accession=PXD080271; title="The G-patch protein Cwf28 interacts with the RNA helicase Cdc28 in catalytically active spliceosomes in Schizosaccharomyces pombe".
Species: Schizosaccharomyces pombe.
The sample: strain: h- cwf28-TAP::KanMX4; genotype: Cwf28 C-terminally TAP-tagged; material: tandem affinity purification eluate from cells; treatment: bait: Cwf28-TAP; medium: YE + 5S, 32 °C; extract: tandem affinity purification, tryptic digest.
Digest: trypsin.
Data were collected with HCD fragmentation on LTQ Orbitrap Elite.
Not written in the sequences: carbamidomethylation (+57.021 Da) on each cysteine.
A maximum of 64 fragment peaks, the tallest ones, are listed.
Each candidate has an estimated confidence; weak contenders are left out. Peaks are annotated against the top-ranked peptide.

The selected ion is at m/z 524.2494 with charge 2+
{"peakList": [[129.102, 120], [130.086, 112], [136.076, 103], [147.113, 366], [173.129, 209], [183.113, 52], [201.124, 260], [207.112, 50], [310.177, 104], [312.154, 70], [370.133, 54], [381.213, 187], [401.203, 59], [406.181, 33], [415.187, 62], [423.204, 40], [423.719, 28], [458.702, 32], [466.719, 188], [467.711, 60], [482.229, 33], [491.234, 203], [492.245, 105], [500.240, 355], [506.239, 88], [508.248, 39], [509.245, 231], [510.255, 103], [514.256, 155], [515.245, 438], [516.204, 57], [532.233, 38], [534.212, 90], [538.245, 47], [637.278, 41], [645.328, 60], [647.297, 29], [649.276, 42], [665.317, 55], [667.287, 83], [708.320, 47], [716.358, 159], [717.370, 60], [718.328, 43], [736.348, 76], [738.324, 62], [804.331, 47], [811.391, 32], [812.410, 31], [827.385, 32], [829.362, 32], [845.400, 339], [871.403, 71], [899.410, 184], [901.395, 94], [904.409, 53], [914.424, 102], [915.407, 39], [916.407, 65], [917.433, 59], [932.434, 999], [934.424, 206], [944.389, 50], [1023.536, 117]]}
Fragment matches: 147.113 [y1], 310.177 [y2], 381.213 [y3], 534.212 [y4], 647.297 [y5], 718.328 [y6], 467.711 [y8²⁺], 201.124 [b2], 401.203 [b4], 667.287 [b6], 738.324 [b7], 901.395 [b8], 129.102 [y1-H2O], 130.086 [y1-NH3], 516.204 [y4-H2O], 829.362 [y7-H2O], 415.187 [y7-H2O²⁺], 916.407 [y8-H2O], 458.702 [y8-H2O²⁺], 183.113 [b2-H2O], 312.154 [b3-H2O], 649.276 [b6-H2O], 173.129 [a2], 515.245 [prec-H2O²⁺], 136.076 [Y immonium]
Top candidate: ISEAIEAYK, carrying an aluminium ion in place of three protons (+23.958 Da) at an undetermined site (confidence 90%)
From protein: Elongator complex protein 1 (elp1, O59704); Position in protein: 959-967